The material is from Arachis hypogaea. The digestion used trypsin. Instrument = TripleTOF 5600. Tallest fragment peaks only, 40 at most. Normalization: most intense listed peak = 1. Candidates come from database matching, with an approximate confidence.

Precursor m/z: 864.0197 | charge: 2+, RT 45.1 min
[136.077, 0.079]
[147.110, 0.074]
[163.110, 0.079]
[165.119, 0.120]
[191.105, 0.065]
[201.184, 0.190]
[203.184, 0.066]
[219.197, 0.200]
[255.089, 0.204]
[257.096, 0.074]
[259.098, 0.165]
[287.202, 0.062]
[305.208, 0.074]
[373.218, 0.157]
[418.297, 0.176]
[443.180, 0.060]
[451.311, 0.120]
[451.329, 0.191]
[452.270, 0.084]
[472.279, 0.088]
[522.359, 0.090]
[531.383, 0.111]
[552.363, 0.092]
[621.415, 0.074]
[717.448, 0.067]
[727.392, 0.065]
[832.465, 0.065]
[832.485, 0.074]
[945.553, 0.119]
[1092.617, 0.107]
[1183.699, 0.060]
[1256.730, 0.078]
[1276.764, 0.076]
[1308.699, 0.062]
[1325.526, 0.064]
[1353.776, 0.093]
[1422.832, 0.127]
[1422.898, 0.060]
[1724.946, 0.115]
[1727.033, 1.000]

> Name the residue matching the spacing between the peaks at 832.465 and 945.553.
The spacing comes out at 113.088. That corresponds to leucine or isoleucine (L/I), residue mass 113.084.

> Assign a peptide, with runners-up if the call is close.
  (+304.21)-LLADDLFLAK(+304.21) [0.99]

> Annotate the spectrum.
418.297 b1, 451.311 y1, 522.359 y2, 531.383 b2, 717.448 b4, 832.465 b5, 945.553 b6, 1092.617 b7, 1276.764 b9

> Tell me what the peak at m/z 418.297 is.
The identity of the m/z 418.297 peak is b1: the first residue (L), charge 1+.

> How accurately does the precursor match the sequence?
The computed m/z is 864.0318; the error is therefore -14.0 ppm.

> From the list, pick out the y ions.
y1 and y2.